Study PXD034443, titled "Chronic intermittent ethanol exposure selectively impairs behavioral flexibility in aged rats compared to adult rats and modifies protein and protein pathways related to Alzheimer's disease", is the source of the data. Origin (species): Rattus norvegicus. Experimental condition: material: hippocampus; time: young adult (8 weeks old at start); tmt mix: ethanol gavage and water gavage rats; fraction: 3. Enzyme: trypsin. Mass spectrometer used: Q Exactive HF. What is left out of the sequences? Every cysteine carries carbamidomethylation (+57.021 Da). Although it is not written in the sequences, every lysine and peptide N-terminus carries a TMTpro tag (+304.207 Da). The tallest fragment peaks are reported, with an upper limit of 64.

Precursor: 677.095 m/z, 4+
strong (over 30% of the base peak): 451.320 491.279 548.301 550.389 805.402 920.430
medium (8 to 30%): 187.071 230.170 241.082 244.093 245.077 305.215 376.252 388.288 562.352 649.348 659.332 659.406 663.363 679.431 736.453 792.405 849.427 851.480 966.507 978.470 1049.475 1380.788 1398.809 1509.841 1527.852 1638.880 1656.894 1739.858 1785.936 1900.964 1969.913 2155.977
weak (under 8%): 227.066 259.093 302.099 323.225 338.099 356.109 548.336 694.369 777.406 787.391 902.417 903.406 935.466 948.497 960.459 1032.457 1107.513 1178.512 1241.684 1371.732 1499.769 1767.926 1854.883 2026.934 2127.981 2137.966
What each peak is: y1 +K at 451.32, y2 +V at 550.39, y3 +E at 679.43, y4 +G at 736.45, y5 +D at 851.48, y6 +D at 966.51, y7 +K at 1398.81, y8 +E at 1527.85, y9 +E at 1656.89, y10 +E at 1785.94, y11 +D at 1900.96, b1 +A at 376.25, b2 +D at 491.28, b3 +G at 548.30, b5 +EQ at 805.40, b6 +D at 920.43, b7 +E at 1049.48, b8 +E at 1178.51, b10 +EK at 1739.86, b11 +D at 1854.88, b12 +D at 1969.91, b13 +G at 2026.93, b14 +E at 2155.98, y6-H2O at 948.50, y7-H2O at 1380.79, y8-H2O at 1509.84, y9-H2O at 1638.88, y10-H2O at 1767.93, b4-H2O at 659.33, b5-H2O at 787.39, b6-H2O at 902.42, b6-NH3 at 903.41, b14-H2O at 2137.97, a5 at 777.41, a14 at 2127.98, internal-GE at 187.07, internal-DE-H2O at 227.07, internal-EE-H2O at 241.08, internal-QD at 244.09, internal-DE at 245.08, internal-EE at 259.09, internal-DGE at 302.10, internal-KD at 548.34, internal-EK at 562.35, internal-KDD at 663.36, internal-EKDD at 792.41, cleaved tag at 305.22
Hits:
  ADGEQDEEEKDDGEVK (confident)
Modifications: only the fixed ones; Elemental formula: C94[13C]21H184N22[15N]6O45; Matched intensity: 85%; Cleavages seen: 14 of 15; Precursor neutral mass: 2704.351 Da